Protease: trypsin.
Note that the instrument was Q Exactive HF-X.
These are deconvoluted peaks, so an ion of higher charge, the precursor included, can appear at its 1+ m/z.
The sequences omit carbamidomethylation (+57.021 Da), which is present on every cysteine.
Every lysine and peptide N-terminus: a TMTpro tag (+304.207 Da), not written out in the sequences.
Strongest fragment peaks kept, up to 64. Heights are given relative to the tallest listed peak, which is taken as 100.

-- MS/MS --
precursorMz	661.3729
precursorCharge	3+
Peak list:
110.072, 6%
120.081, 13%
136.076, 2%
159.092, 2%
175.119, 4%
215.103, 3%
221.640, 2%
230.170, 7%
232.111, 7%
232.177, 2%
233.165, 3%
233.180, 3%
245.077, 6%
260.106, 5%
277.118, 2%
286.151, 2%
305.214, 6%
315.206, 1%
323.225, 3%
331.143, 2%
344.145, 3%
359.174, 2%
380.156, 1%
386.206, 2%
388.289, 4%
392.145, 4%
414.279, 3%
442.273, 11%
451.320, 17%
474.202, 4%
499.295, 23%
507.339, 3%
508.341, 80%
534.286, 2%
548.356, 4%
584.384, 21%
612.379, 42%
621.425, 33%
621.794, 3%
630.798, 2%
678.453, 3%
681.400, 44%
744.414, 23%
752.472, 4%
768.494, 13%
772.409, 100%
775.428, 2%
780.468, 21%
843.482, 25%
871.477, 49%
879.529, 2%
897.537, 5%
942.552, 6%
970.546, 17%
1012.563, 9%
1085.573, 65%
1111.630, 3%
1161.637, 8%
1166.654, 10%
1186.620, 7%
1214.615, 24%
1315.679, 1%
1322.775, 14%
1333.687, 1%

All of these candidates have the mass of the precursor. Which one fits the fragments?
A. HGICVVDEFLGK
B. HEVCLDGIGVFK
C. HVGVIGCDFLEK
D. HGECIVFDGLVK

Answer: A
b and y ions with a match: 16 for A, 3 for B, 3 for C and 4 for D.

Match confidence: very high, 99%
Peak labels:
772.409  b4
508.341  y2
1085.573  b7
871.477  b5
612.379  b3
621.425  y3
843.482  a5
1214.615  b8
744.414  a4
499.295  b2
584.384  a3
970.546  b6
451.320  y1
120.081  immonium F
768.494  y4
442.273  b1
1012.563  y6
232.111  int CV-CO
1186.620  a8
110.072  immonium H
305.214  cleaved tag
942.552  a6
245.077  int DE
260.106  int CV
897.537  y5
474.202  int CVVD
392.145  int DEF
344.145  int VDE
215.103  int VD
414.279  a1
1111.630  y7
277.118  int EF
221.640  b1^2
879.529  y5-H2O
359.174  int CVV
534.286  b7-H2O^2
331.143  int GIC